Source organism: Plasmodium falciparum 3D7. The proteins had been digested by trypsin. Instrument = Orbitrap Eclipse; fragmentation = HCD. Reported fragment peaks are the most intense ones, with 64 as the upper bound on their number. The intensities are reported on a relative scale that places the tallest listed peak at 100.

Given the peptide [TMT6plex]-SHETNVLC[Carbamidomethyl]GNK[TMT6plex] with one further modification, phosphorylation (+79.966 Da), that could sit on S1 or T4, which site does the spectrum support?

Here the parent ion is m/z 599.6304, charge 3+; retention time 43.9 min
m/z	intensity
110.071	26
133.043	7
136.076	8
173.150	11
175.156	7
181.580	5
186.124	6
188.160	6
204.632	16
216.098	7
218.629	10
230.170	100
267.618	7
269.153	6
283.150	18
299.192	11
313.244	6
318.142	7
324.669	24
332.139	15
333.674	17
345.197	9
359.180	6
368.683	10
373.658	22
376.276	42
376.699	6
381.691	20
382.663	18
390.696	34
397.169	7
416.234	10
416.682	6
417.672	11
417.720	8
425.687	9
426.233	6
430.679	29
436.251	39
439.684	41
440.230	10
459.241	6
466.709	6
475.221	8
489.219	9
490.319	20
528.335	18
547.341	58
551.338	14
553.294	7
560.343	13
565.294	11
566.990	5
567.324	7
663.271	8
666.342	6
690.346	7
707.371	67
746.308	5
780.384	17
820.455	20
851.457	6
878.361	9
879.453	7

The signal assigned to b2(2+) at 267.618, b3(2+) at 332.139 and b3 at 663.271 is compatible with S1 and not with T4. The peptide is [TMT6plex]-S[Phospho]HETNVLC[Carbamidomethyl]GNK[TMT6plex], with the modification on S1.

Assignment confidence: 99%
Peaks accounted for: 376.276 y1 +K[TMT6plex], 490.319 y2 +N, 547.341 y3 +G, 707.371 y4 +C[Carbamidomethyl], 820.455 y5 +L, 397.169 b1 +[TMT6plex]-S[Phospho], 267.618 b2(2+) +H, 663.271 b3 +E, 332.139 b3(2+), 382.663 b4(2+) +T, 878.361 b5 +N, 439.684 b5(2+), 489.219 b6(2+) +V, 690.346 y4-NH3, 436.251 b2-H3PO4, 218.629 b2-H3PO4(2+), 565.294 b3-H3PO4, 283.150 b3-H3PO4(2+), 666.342 b4-H3PO4, 746.308 b4-H2O, 333.674 b4-H3PO4(2+), 373.658 b4-H2O(2+), 780.384 b5-H3PO4, 390.696 b5-H3PO4(2+), 430.679 b5-H2O(2+), 879.453 b6-H3PO4, 440.230 b6-H3PO4(2+), 216.098 internal TN, 110.071 imm. H, 133.043 imm. C(cam), 230.170 intact tag